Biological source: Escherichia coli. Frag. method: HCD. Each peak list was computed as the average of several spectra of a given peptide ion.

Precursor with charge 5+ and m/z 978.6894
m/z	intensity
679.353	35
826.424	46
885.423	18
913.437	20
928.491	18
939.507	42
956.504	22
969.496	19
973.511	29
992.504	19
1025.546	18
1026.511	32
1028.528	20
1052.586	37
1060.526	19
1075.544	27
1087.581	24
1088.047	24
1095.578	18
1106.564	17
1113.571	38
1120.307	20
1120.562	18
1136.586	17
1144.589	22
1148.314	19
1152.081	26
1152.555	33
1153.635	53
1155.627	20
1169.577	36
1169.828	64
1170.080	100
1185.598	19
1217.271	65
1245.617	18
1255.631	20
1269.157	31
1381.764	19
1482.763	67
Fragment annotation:
973.511: y17-NH3²⁺
1025.546: y18²⁺
1144.589: y20²⁺
1217.271: y33³⁺
1245.617: y22²⁺
Interpretation: NVAQEYLN(deam)GHIPGAVFFDIEALSDHTSPLPHMLPRPETFAVAMR
Assignment confidence: tentative, 55%